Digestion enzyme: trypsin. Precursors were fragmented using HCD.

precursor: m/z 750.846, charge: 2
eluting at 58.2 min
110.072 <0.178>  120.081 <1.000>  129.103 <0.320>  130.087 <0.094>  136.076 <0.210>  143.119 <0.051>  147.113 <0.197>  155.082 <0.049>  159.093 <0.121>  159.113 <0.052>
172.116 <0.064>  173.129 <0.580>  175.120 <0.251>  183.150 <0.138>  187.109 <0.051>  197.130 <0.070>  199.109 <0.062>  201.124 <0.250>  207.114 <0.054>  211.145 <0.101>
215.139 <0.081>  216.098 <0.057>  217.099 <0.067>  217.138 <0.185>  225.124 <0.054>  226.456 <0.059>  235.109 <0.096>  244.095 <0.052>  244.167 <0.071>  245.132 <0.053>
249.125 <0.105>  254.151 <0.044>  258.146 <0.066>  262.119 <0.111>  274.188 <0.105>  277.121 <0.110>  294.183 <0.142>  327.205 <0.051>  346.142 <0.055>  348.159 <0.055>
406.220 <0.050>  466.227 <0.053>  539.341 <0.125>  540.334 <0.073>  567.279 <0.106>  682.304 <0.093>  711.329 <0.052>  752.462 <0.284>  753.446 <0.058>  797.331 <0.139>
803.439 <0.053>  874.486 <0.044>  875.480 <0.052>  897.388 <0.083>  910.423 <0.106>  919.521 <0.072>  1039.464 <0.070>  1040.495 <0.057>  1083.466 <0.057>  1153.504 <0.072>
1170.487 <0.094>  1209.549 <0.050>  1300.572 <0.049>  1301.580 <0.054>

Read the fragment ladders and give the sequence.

A neutral mass of 1499.677 Da follows from the precursor at m/z 750.846 with charge 2+.

We read the y series from the C-terminus, starting from water plus a proton (19.018):
y1 147.113: +128.095 = K
y2 294.183: +147.070 = F
y4 466.227: +172.044 = a mass that would fit D + G
y5 567.279: +101.052 = T
y6 682.304: +115.025 = D
y7 797.331: +115.027 = D
y8 910.423: +113.092 = L/I
y9 1039.464: +129.041 = E
y10 1153.504: +114.040 = N
y11 1300.572: +147.068 = F
What is left from the last y ion to MH+: 200.11 = a mass that would fit L/I + S, or T + V

Putting the steps together: [200.11 Da]FNELDDT[172.044 Da]FK. This is not a full sequence. Leu and Ile weigh the same, so both are written L.

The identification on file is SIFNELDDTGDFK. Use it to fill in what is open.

The gap of 200.11 is SI, calculated 200.116.
The gap of 172.044 is GD, calculated 172.048.
Its calculated mass is 1499.678 Da, and the precursor gives 1499.677.

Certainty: 99%
Fragment ions: 120.081 [imm F], 129.103 [y1-H2O], 130.087 [y1-NH3], 147.113 [y1], 173.129 [a2], 201.124 [b2], 294.183 [y2], 466.227 [y4], 567.279 [y5], 682.304 [y6], 797.331 [y7], 910.423 [y8], 1039.464 [y9], 1153.504 [y10], 1300.572 [y11], 1301.580 [y11 isotope]